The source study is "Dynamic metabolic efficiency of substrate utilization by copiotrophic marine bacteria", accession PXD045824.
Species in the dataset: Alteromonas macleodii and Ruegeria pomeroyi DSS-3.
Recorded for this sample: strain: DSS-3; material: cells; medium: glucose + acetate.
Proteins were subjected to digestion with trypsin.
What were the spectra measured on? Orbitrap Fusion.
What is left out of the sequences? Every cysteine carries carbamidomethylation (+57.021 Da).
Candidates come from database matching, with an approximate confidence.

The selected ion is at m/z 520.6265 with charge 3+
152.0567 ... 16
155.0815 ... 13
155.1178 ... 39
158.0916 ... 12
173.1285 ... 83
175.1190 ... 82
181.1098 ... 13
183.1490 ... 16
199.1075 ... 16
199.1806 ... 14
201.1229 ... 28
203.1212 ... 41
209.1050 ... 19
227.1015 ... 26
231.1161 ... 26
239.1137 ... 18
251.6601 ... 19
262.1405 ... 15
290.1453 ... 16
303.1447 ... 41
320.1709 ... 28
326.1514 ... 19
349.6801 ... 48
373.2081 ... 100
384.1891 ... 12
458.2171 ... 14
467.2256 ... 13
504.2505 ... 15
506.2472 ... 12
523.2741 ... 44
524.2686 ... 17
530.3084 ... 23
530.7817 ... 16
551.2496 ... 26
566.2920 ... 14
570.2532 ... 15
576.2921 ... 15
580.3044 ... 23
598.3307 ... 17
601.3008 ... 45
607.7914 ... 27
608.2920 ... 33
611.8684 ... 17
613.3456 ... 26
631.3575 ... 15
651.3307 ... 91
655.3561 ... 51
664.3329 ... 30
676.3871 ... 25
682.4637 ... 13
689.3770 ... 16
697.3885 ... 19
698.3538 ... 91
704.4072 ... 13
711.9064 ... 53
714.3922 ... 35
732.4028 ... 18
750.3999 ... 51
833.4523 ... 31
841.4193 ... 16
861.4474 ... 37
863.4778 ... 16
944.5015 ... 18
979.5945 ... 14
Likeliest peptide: VPASGATLIVGAPNHR (prob. 90%)
Elemental formula: C68H114N22O20
Monoisotopic mass: 1558.8580 Da
Mass error: -0.2 ppm
Matched intensity: 21%
Bond coverage: 5 of 15
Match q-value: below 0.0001
From protein: Cyclase family protein (SPO0761, Q5LVE1)
Ions assigned:
- y1-17, 158.0916
- y1, 175.1190
- y4^2, 262.1405
- internal PASGA, 384.1891
- y4-17, 506.2472
- y4, 523.2741
- y10-18^2, 530.3084
- b7-18, 566.2920
- y6, 651.3307
- b8, 697.3885
- y7, 750.3999
- y8, 863.4778
Another precursor seems to contribute: YRPLTTEPPMPEK, charge 3, m/z 520.27; its peaks: b2 320.1709, y3 373.2081, y4 504.2505, y5 601.3008, b5 631.3575, y6 698.3538, b6 732.4028, b7 861.4474